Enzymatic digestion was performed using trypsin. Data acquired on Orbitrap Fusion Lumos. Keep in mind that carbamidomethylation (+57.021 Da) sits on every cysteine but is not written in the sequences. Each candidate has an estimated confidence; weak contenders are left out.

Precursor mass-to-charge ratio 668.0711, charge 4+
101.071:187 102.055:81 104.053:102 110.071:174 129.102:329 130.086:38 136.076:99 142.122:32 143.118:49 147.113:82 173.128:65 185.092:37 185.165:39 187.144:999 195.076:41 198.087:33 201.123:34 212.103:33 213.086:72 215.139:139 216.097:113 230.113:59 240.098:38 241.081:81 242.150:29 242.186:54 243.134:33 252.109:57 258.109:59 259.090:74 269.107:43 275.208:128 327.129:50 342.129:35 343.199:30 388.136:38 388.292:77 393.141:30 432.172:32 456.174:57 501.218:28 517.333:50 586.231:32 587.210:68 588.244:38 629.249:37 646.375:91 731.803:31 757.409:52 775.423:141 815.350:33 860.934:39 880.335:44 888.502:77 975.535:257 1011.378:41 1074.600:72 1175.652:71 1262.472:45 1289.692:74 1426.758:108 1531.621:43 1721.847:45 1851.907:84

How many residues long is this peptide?
It contains 22 residues.

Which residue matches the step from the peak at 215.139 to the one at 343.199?
Taking the difference yields 128.060, in agreement with glutamine (Q), residue mass 128.059.

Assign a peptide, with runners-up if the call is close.
TLQETNMMYMHNTVSLEEELKK
Conf.: 99%

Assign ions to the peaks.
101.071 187 immonium Q
102.055 81 immonium E
104.053 102 immonium M
110.071 174 immonium H
129.102 329 y1-H2O
130.086 38 y1-NH3
136.076 99 immonium Y
142.122 32 n/a
143.118 49 n/a
147.113 82 y1
173.128 65 internal TV-CO
185.092 37 n/a
185.165 39 n/a
187.144 999 a2
195.076 41 n/a
198.087 33 internal TN-H2O
201.123 34 internal TV
212.103 33 n/a
213.086 72 n/a
215.139 139 b2
216.097 113 internal TN
230.113 59 internal QE-CO
240.098 38 internal QE-H2O
241.081 81 internal EE-H2O
242.150 29 internal LQ
242.186 54 internal LK
243.134 33 internal LE
252.109 57 internal HN
258.109 59 internal QE
259.090 74 internal EE
269.107 43 internal MH
275.208 128 y2
327.129 50 n/a
342.129 35 n/a
343.199 30 b3
388.136 38 internal EEE
388.292 77 y3
393.141 30 n/a
432.172 32 internal YMH
456.174 57 n/a
501.218 28 internal LEEE
517.333 50 y4
586.231 32 n/a
587.210 68 n/a
588.244 38 n/a
629.249 37 n/a
646.375 91 y5
731.803 31 n/a
757.409 52 y6-H2O
775.423 141 y6
815.350 33 n/a
860.934 39 y14²⁺
880.335 44 n/a
888.502 77 y7
975.535 257 y8
1011.378 41 n/a
1074.600 72 y9
1175.652 71 y10
1262.472 45 n/a
1289.692 74 y11
1426.758 108 y12
1531.621 43 n/a
1721.847 45 n/a
1851.907 84 y15